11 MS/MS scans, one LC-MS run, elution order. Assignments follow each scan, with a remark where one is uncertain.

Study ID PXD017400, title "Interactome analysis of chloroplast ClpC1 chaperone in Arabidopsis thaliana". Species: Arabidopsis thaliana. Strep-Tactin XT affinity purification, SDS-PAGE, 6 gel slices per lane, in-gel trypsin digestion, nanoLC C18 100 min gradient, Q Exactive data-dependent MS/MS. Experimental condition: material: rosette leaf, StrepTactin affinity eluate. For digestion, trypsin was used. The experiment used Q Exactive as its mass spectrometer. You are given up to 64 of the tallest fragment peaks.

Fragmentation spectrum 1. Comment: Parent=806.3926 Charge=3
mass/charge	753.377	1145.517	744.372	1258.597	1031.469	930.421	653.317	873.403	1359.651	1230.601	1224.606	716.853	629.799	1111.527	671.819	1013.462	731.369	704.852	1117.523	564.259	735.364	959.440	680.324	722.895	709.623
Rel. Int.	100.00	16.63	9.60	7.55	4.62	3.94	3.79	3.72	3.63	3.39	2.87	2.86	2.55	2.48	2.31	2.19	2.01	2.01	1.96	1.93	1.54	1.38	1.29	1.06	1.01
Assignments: y_11^2+ at 629.799 | y_12-17^2+ at 671.819 | y_12^2+ at 680.324 | y_6-18 at 735.364 | y_6 at 753.377 | b_11 at 1230.601 | y_11 at 1258.597 | y_12 at 1359.651
Assignment: EDATESRLRTAAYEALNEVVR, carrying an aluminium ion in place of three protons (+23.958 Da) at an undetermined site
Estimated probability: 30%

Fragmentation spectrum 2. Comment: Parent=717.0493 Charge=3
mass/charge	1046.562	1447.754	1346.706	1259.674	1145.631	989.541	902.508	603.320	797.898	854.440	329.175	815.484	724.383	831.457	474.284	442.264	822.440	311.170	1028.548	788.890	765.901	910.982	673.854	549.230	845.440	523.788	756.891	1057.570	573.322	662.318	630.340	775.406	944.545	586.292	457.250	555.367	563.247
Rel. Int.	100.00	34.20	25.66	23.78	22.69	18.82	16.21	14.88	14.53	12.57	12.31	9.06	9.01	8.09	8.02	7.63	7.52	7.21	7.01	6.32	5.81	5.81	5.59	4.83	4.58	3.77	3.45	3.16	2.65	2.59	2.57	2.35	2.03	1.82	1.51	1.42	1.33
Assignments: b_3-18 at 311.170 | b_4 at 442.264 | y_4-17 at 457.250 | y_4 at 474.284 | y_10^2+ at 523.788 | y_11^2+ at 573.322 | y_5-17 at 586.292 | y_5 at 603.320 | y_12^2+ at 630.340 | y_13^2+ at 673.854 | y_14^2+ at 724.383 | y_15-64^2+ at 765.901 | y_15-18^2+ at 788.890 | y_15^2+ at 797.898 | y_16-64^2+ at 822.440 | y_16-18^2+ at 845.440 | y_16^2+ at 854.440 | y_8 at 902.508 | y_17^2+ at 910.982 | y_9 at 989.541 | y_10-18 at 1028.548 | y_10 at 1046.562 | y_11 at 1145.631 | y_12 at 1259.674 | y_13 at 1346.706 | y_14 at 1447.754
Assignment: NTLLIM(+15.99)TSNVGSSVIEK(+57.02)GGR
Estimated probability: 70%

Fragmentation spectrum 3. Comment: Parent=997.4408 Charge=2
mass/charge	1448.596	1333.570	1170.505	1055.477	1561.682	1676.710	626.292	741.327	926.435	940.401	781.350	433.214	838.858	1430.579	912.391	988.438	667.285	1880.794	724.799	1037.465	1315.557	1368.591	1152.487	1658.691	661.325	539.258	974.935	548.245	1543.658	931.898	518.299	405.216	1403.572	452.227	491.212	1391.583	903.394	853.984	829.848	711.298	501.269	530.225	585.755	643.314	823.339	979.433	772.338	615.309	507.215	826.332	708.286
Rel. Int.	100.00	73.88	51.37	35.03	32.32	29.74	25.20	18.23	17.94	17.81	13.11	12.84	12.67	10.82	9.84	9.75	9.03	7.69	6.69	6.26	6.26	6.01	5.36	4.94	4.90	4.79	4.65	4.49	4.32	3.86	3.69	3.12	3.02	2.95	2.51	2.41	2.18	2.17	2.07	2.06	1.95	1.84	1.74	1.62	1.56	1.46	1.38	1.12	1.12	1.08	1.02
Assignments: a_4 at 405.216 | b_4 at 433.214 | y_3 at 452.227 | int(FDLD) at 491.212 | y_4 at 539.258 | y_9^2+ at 585.755 | y_5 at 626.292 | b_6-18 at 643.314 | b_6 at 661.325 | y_10^2+ at 667.285 | y_11^2+ at 724.799 | y_12-18^2+ at 772.338 | y_12^2+ at 781.350 | y_13-18^2+ at 829.848 | y_13^2+ at 838.858 | y_14-18^2+ at 903.394 | y_14^2+ at 912.391 | y_7 at 926.435 | y_15-18^2+ at 931.898 | precursor-18^2+ at 988.438 | y_8-18 at 1037.465 | y_8 at 1055.477 | y_9-18 at 1152.487 | y_9 at 1170.505 | y_10-18 at 1315.557 | y_10 at 1333.570 | b_11 at 1368.591 | y_11-18 at 1430.579 | y_11 at 1448.596 | y_12-18 at 1543.658 | y_12 at 1561.682 | y_13-18 at 1658.691 | y_13 at 1676.710 | y_15 at 1880.794
Assignment: IGFDLDYDEK(+57.02)DSSYNR
Estimated probability: 70%

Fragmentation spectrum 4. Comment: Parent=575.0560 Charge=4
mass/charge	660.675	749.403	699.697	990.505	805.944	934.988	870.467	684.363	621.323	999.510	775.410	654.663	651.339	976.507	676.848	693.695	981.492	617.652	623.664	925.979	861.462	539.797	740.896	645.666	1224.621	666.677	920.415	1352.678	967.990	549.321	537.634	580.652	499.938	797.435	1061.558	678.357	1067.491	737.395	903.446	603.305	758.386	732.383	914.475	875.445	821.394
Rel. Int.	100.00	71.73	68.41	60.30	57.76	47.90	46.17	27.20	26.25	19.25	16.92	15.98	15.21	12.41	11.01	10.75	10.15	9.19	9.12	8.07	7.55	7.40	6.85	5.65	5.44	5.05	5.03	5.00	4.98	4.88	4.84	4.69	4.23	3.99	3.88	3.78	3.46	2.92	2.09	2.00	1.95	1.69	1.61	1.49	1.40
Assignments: y_11^3+ at 499.938 | y_12^3+ at 537.634 | y_8^2+ at 539.797 | y_4 at 549.321 | y_13^3+ at 580.652 | y_9^2+ at 621.323 | y_14^3+ at 623.664 | y_15^3+ at 666.677 | y_10-17^2+ at 676.848 | y_5 at 678.357 | y_16^3+ at 699.697 | y_17^3+ at 737.395 | y_11-17^2+ at 740.896 | y_11^2+ at 749.403 | y_6-17 at 758.386 | y_6 at 775.410 | y_12-17^2+ at 797.435 | y_12^2+ at 805.944 | y_13-18^2+ at 861.462 | y_13^2+ at 870.467 | y_7-17 at 914.475 | y_14-18^2+ at 925.979 | y_14^2+ at 934.988 | y_15-18^2+ at 990.505 | y_15^2+ at 999.510 | y_8-17 at 1061.558 | y_9-17 at 1224.621 | y_10-17 at 1352.678
Assignment: SLVT(+27.99)EELKQYFRPEFLNR
Estimated probability: 80%

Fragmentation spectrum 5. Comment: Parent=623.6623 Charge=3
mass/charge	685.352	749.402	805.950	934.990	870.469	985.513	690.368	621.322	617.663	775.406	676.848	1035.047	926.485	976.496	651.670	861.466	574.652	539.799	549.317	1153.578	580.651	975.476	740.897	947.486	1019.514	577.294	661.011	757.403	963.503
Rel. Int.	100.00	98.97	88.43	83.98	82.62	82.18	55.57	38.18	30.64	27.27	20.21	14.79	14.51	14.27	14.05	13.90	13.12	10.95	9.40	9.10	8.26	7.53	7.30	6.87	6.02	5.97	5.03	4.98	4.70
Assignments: y_8^2+ at 539.799 | y_4 at 549.317 | y_13^3+ at 580.651 | precursor-18^3+ at 617.663 | y_9^2+ at 621.322 | y_10-17^2+ at 676.848 | y_10^2+ at 685.352 | y_11-17^2+ at 740.897 | y_11^2+ at 749.402 | y_6-18 at 757.403 | y_6 at 775.406 | y_12^2+ at 805.950 | y_13-18^2+ at 861.466 | y_13^2+ at 870.469 | precursor^2+ at 934.990
Assignment: EELKQYFRPEFLNR
Estimated probability: 99%
Formula: C86H129N23O24
Calculated monoisotopic mass: 1867.9581 Da
Specificity: one end was not made by the enzyme

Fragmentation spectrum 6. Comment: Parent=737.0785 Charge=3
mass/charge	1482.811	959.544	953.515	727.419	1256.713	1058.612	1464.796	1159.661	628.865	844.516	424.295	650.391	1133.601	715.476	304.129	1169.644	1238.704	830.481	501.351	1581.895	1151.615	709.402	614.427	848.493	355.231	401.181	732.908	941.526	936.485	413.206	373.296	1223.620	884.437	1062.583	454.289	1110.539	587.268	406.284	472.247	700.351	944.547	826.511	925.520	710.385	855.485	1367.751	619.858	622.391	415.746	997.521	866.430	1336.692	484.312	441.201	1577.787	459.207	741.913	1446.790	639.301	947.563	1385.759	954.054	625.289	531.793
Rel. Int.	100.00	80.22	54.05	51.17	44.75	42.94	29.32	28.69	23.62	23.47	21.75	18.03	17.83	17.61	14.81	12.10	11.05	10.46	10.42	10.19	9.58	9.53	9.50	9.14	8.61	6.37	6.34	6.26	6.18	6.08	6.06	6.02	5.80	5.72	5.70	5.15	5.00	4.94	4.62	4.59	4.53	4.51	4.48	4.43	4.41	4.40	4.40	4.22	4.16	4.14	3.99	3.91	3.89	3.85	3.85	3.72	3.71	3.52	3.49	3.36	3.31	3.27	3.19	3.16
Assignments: b_2 at 304.129 | b_3 at 401.181 | int(PTVD) at 413.206 | int(PVKV) at 424.295 | int(DETI) at 459.207 | y_4-17 at 484.312 | y_5 at 614.427 | y_11-18^2+ at 619.858 | y_11^2+ at 628.865 | int(PEPTVD) at 639.301 | int(PVKVPE) at 650.391 | b_6-18 at 709.402 | b_6-17 at 710.385 | y_6 at 715.476 | b_6 at 727.419 | y_13-18^2+ at 732.908 | y_13^2+ at 741.913 | y_7-18 at 826.511 | y_7 at 844.516 | y_15^2+ at 855.485 | a_8 at 925.520 | b_8-17 at 936.485 | y_8-18 at 941.526 | y_17-18^2+ at 944.547 | b_8 at 953.515 | y_8 at 959.544 | y_9 at 1058.612 | b_10-18 at 1133.601 | b_10 at 1151.615 | y_10 at 1159.661 | y_11-18 at 1238.704 | y_11 at 1256.713 | y_12-18 at 1367.751 | y_12 at 1385.759 | y_13-18 at 1464.796 | y_13 at 1482.811 | b_14-18 at 1577.787 | y_14 at 1581.895
Assignment: (+27.99)-FQPVKVPEPTVDETIQILK
Estimated probability: 85%
Formula: C102H165N23O31
Calculated monoisotopic mass: 2208.2042 Da
From protein: Chaperone protein ClpC1, chloroplastic (CLPC1, Q9FI56)
Organism: Arabidopsis thaliana

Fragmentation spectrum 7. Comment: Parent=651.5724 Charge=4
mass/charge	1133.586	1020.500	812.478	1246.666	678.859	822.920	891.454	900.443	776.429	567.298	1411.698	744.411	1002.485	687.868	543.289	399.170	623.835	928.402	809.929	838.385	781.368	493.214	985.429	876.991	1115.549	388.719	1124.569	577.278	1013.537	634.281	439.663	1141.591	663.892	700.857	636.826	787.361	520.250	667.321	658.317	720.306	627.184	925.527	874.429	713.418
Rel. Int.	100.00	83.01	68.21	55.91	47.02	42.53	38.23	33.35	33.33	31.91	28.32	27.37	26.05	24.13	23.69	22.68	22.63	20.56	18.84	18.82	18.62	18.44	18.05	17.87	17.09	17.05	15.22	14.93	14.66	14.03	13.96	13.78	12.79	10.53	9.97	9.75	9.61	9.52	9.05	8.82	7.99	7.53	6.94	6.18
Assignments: y_7^2+ at 388.719 | b_8^2+ at 493.214 | y_10^2+ at 567.298 | b_5 at 577.278 | y_11^2+ at 623.835 | y_12-18^2+ at 678.859 | y_12^2+ at 687.868 | int(PDVFNM(+15.99)) at 720.306 | y_13^2+ at 744.411 | y_7 at 776.429 | y_14^2+ at 809.929 | b_7 at 838.385 | y_8-17 at 874.429 | y_8 at 891.454 | b_8 at 985.429 | y_9-18 at 1002.485 | y_9 at 1020.500 | y_10 at 1133.586 | y_11 at 1246.666
Assignment: AH(+57.02)PDVFNM(+15.99)MLQILEDGRLTDSK
Estimated probability: 15%
Next best: AHPD(+57.02)VFNM(+15.99)MLQILEDGRLTDSK [10%]; (+57.02)-AHPDVFNM(+15.99)MLQILEDGRLTDSK [5%]

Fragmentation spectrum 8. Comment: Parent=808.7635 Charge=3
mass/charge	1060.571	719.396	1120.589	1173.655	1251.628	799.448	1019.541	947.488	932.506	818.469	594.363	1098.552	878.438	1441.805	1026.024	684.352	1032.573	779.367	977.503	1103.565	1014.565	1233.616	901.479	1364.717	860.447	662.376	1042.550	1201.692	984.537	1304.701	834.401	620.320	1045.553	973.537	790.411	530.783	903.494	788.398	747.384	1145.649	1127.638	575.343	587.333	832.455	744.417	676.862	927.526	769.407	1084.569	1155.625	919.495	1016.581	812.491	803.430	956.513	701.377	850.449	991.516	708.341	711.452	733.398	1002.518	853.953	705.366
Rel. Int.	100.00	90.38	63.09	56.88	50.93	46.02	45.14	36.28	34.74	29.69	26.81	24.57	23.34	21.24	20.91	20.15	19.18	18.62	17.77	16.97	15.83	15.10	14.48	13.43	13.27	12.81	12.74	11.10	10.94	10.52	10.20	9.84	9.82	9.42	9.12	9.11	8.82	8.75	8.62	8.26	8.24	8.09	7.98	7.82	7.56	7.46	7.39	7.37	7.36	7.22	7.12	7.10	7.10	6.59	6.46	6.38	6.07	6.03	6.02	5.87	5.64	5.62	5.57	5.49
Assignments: b_9^2+ at 530.783 | y_5 at 575.343 | b_10^2+ at 587.333 | y_6 at 662.376 | y_7-18 at 701.377 | b_6 at 705.366 | y_7 at 719.396 | y_8 at 818.469 | b_7 at 834.401 | a_8 at 919.495 | y_9 at 932.506 | b_8 at 947.488 | y_10-17 at 1002.518 | y_10 at 1019.541 | a_9 at 1032.573 | b_9-18 at 1042.550 | b_9 at 1060.571 | y_11-17 at 1103.565 | y_11 at 1120.589 | b_10 at 1173.655 | y_12-18 at 1233.616 | y_12 at 1251.628 | b_11 at 1304.701 | y_13 at 1364.717
Assignment: TVDFKNT(+27.99)LLIMTSNVGSSVIEK
Estimated probability: 50%
Next best: T(+27.99)VDFKNTLLIMTSNVGSSVIEK [20%]; (+27.99)-TVDFKNTLLIMTSNVGSSVIEK [15%]

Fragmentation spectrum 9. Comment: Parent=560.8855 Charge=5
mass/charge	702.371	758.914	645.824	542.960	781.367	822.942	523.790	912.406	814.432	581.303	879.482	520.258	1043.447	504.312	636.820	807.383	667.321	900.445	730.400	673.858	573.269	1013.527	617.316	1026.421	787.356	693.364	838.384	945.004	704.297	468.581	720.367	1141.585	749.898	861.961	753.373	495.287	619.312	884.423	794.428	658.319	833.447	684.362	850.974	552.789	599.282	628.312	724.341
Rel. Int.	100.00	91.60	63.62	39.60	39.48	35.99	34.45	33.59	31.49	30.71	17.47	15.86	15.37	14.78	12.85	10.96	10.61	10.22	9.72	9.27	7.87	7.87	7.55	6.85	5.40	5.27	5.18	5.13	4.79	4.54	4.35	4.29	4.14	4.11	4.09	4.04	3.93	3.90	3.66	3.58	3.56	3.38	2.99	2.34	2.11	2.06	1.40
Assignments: y_12^3+ at 468.581 | y_8^2+ at 495.287 | b_5 at 520.258 | y_9^2+ at 523.790 | int(PDVFN) at 573.269 | y_10^2+ at 581.303 | y_5 at 619.312 | y_11-18^2+ at 636.820 | y_11^2+ at 645.824 | b_6 at 667.321 | y_12-18^2+ at 693.364 | y_12^2+ at 702.371 | y_6 at 720.367 | y_13-18^2+ at 749.898 | a_7 at 753.373 | y_13^2+ at 758.914 | b_7 at 781.367 | y_14-17^2+ at 814.432 | y_14^2+ at 822.942 | y_7 at 833.447 | y_15^2+ at 879.482 | b_8 at 912.406 | y_16^2+ at 945.004 | b_9-17 at 1026.421 | b_9 at 1043.447
Assignment: AHPDVFNMMLQILEDGRLTDSK(+57.02)GR
Estimated probability: 55%
Next best: AHPDVFNMMLQILEDGRLTD(+57.02)SKGR [20%]

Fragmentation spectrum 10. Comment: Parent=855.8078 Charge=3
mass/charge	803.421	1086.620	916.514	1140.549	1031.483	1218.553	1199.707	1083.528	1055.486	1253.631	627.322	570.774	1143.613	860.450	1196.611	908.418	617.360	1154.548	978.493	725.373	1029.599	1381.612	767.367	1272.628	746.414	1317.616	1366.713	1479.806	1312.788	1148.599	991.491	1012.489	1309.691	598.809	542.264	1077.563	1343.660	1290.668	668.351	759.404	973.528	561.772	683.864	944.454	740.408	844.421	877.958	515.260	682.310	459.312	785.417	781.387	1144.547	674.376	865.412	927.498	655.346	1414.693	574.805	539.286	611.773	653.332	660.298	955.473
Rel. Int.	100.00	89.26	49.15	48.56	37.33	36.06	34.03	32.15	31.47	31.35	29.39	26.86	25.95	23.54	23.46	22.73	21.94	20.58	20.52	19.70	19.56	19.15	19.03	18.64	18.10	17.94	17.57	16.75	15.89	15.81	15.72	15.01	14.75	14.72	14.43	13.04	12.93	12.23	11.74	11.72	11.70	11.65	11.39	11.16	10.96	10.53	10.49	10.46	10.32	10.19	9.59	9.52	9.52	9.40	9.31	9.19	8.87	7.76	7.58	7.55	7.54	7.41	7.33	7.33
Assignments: b_10-18^2+ at 561.772 | b_10^2+ at 570.774 | y_7 at 617.360 | b_11^2+ at 627.322 | b_6 at 668.351 | b_12^2+ at 683.864 | b_7 at 725.373 | b_13^2+ at 740.408 | y_8 at 746.414 | y_9-18 at 785.417 | y_9 at 803.421 | y_10 at 916.514 | b_9 at 1012.489 | y_11 at 1029.599 | y_12 at 1086.620 | b_10 at 1140.549 | y_13 at 1199.707 | b_11 at 1253.631 | y_14 at 1312.788 | b_12 at 1366.713 | b_13 at 1479.806
Assignment: LGHNFVGTE(+57.02)QILLGLIGEGTGIAAK
Estimated probability: 55%
Next best: LGH(+57.02)NFVGTEQILLGLIGEGTGIAAK [15%]

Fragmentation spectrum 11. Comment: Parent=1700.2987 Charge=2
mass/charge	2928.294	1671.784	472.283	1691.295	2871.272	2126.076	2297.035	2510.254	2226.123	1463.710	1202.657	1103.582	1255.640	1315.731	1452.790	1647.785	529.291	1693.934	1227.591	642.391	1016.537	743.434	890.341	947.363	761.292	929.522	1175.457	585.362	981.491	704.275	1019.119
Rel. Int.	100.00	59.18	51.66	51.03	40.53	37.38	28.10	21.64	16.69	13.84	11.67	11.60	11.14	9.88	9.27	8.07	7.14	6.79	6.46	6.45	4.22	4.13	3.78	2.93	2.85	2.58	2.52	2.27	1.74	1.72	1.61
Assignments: y_4 at 472.283 | y_5 at 585.362 | y_6 at 642.391 | y_7 at 743.434 | b_7 at 761.292 | b_8 at 890.341 | y_8 at 929.522 | b_9 at 947.363 | y_9 at 1016.537 | y_10 at 1103.582 | b_11 at 1175.457 | y_11 at 1202.657 | y_23^2+ at 1255.640 | y_12 at 1315.731 | y_13 at 1452.790 | y_27^2+ at 1463.710 | precursor-18^2+ at 1691.295 | y_15 at 1693.934 | y_19 at 2126.076 | b_21 at 2297.035 | y_23 at 2510.254 | b_27 at 2928.294
Assignment: (+57.02)-AESETGEEGPMVTESDIQHIVSSWTGIPVEK
Estimated probability: 25%
Next best: AE(+57.02)SETGEEGPMVTESDIQHIVSSWTGIPVEK [20%]; AESE(+57.02)TGEEGPMVTESDIQHIVSSWTGIPVEK [20%]